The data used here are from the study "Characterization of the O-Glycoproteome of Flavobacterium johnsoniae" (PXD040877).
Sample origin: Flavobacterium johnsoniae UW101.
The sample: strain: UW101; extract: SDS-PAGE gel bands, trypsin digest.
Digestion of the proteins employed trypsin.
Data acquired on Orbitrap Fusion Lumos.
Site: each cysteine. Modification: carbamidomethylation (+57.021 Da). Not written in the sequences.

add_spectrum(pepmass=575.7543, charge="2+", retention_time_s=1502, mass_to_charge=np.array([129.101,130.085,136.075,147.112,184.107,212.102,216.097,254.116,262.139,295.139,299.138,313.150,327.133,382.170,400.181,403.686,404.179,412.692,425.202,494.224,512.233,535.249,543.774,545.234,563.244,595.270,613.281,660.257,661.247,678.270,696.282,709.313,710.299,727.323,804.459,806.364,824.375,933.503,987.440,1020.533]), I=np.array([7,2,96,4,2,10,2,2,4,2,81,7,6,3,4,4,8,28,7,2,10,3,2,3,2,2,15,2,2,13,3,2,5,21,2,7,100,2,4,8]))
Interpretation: YYPNTSYDK
ID confidence: 99%
Modified residues: none
Molecular formula: C53H71N11O18
Mass error: -3.3 ppm
Share of listed intensity explained: 93%
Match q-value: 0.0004
From protein: Multifunctional fusion protein (secDF, A5FHP4)
Protein positions: 777-785
Taxon: Flavobacterium johnsoniae
Order not shown by the fragments: none
Peak identities: y7 (824.375), Y immonium (136.075), a2 (299.138), y7 2+ (412.692), y6 (727.323), y5 (613.281), int PNTSYD (678.270), y4 (512.233), int PN (212.102), y7-NH3 2+ (404.179), y3 (425.202), int PNT (313.150), y7-H2O (806.364), y1-H2O (129.101), b2 (327.133), y6-NH3 (710.299), y2 (262.139), int PNTS (400.181), y1 (147.112), y7-H2O 2+ (403.686), y8 (987.440), y1-NH3 (130.085), int PN-CO (184.107), int PNTSY (563.244), int NT (216.097), y8 2+ (494.224), int PNT-H2O (295.139), y6-H2O (709.313), y5-H2O (595.270)